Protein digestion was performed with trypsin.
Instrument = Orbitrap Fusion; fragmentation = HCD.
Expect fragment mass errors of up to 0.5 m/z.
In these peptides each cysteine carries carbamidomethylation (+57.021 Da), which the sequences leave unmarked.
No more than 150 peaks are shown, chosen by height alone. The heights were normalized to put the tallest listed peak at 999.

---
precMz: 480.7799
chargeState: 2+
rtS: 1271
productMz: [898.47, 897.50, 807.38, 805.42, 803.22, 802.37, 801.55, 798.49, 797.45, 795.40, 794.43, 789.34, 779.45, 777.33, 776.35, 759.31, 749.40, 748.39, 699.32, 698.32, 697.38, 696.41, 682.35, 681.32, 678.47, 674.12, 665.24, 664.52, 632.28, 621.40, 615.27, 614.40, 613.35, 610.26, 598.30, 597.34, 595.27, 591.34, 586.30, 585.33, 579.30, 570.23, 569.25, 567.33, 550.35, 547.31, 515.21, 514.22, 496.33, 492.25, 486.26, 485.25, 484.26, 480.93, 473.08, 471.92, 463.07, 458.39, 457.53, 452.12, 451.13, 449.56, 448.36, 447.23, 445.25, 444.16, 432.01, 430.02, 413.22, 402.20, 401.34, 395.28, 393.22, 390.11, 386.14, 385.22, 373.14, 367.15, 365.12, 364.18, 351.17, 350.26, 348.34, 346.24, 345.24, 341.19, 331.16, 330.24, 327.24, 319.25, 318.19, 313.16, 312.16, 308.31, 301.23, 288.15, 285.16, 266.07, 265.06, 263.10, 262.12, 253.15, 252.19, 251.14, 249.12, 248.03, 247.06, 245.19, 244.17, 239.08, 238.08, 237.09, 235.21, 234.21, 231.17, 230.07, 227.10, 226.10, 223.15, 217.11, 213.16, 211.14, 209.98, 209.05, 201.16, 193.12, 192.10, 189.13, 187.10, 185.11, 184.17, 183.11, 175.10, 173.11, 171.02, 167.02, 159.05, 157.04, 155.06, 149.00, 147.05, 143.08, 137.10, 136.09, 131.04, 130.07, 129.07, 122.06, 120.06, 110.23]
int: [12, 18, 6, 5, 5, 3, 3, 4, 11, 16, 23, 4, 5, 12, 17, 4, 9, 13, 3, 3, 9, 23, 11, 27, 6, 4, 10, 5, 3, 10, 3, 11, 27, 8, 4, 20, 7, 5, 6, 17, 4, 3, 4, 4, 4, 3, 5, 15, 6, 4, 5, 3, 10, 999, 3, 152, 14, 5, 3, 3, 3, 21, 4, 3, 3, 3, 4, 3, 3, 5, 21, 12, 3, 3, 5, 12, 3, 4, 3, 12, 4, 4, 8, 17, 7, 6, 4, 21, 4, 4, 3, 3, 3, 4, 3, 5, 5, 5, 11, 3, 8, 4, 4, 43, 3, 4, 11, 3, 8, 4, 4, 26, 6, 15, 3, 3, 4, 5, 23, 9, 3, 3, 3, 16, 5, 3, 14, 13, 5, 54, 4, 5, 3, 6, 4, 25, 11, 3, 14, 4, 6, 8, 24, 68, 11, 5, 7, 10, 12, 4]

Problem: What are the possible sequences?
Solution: YTVLVHTK
Estimated probability: 90%

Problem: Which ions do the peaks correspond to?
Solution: 471.92: p-H2O²⁺; 237.09: a(2); 696.41: y(6); 597.34: y(5); 346.24: b(3)-H2O; 364.18: b(3); 385.22: y(3); 247.06: b(2)-H2O; 265.06: b(2); 484.26: y(4); 697.38: y(6) iso1; 147.05: y(1); 598.30: y(5) iso1; 365.12: b(3) iso1; 485.25: y(4) iso1

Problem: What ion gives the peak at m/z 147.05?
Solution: What appears at m/z 147.05 is y(1), namely the last residue (K), charge 1+.

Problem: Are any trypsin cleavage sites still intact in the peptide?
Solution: Zero missed sites.

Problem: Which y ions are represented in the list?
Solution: y1, y3, y4, y5 and y6.